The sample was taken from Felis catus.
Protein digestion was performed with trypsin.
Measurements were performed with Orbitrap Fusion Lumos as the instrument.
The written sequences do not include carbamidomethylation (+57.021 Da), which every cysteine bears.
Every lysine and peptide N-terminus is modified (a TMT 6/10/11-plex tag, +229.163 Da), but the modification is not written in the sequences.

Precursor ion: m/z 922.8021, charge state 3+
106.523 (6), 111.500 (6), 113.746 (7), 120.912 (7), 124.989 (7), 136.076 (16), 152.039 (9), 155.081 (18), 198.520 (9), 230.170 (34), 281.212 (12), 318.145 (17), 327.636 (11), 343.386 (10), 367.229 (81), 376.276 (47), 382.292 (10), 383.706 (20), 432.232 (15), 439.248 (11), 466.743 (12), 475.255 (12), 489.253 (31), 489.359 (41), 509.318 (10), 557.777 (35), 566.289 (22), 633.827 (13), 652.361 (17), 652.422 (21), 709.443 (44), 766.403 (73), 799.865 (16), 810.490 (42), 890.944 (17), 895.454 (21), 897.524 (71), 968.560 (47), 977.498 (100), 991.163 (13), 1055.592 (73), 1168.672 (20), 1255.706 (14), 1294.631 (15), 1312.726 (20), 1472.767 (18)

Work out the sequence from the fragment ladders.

Precursor: m/z 922.8021; charge: 3+; neutral mass: 2765.384 Da.

y-ion ladder, read starting at the C-terminus, from H2O plus a proton (19.018):
y1 376.276: +357.258 = K(+229.16)
y2 489.359: +113.083 = L/I
y3 652.422: +163.063 = Y
y4 709.443: +57.021 = G
y5 810.490: +101.047 = T
y6 897.524: +87.034 = S
y7 968.560: +71.036 = A
y8 1055.592: +87.032 = S
y9 1168.672: +113.080 = L/I
y10 1255.706: +87.034 = S
y11 1312.726: +57.020 = G
y12 1472.767: +160.041 = C(+57.02)
Whole peptide (MH+) minus the last y ion: 1293.62 = an unassigned stretch

b ions, from the N-terminus, starting at a proton (1.007):
b1 367.229: +366.222 = H with the terminal +229.16
b 652.361: +285.132 = a gap consistent with E + R, or V + W
b 766.403: +114.042 = N
b 977.498: +211.095 = a gap consistent with N + P
b 1294.631: +317.133 = a gap consistent with M + W

Putting the steps together: H[gap 285.132]N[gap 211.095][gap 317.133]CGSLSASTGYLK. This is not a full sequence. Read L as L or I.

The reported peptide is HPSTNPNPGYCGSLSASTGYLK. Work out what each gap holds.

PST weighs 285.132, for the gap of 285.132.
PN weighs 211.096, for the gap of 211.095.
PGY weighs 317.138, for the gap of 317.133.
Calculated mass 2765.385 Da; observed 2765.384 Da.

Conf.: 99%
Interpreted peaks: 977.498 = b7; 367.229 = b1; 766.403 = b5; 1055.592 = y8; 897.524 = y6; 376.276 = y1; 968.560 = y7; 709.443 = y4; 810.490 = y5; 489.359 = y2; 557.777 = b9-NH3++; 230.170 = whole tag; 489.253 = b7++; 566.289 = b9++; 652.422 = y3; 895.454 = y15++; 383.706 = b5++; 1312.726 = y11; 1168.672 = y9; 155.081 = int PG; 1472.767 = y12; 652.361 = b4; 318.145 = int PGY; 799.865 = b13++; 136.076 = immonium Y; 1294.631 = b10; 432.232 = b6++; 1255.706 = y10